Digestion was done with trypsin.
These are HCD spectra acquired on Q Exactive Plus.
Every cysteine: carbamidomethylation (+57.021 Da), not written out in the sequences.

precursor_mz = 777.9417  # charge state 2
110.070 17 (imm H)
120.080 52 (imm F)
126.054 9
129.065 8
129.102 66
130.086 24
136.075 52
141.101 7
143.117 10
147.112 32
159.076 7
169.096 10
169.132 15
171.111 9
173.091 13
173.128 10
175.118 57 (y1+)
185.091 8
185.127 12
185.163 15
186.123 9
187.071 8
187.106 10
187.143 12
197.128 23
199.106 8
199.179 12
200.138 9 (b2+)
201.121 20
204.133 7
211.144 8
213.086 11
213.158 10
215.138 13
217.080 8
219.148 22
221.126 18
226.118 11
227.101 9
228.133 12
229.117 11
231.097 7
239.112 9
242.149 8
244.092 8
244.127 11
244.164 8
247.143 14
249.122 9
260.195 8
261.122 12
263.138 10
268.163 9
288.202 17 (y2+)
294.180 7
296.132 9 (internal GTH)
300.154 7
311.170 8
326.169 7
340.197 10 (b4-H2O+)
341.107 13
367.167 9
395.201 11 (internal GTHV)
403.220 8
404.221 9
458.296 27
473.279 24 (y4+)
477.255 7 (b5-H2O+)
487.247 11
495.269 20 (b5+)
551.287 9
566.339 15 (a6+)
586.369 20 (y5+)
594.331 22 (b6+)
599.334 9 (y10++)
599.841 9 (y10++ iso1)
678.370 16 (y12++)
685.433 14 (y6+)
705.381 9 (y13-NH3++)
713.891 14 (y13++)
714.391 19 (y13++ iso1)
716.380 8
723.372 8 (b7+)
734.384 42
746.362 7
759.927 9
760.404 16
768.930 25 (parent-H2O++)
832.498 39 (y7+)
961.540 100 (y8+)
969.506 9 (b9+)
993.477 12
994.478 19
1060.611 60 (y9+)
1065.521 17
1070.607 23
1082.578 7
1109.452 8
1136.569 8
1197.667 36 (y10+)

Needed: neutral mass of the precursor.
1553.869 Da, calculated as (m/z − 1.00728) × 2.

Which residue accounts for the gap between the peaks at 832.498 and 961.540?
The spacing of 129.042 matches glutamate (E), whose residue mass is 129.043.

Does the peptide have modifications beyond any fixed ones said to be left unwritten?
No, none to report.

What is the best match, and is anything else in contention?
1. KAGTHVEFVLGQIR (prob. 0.99)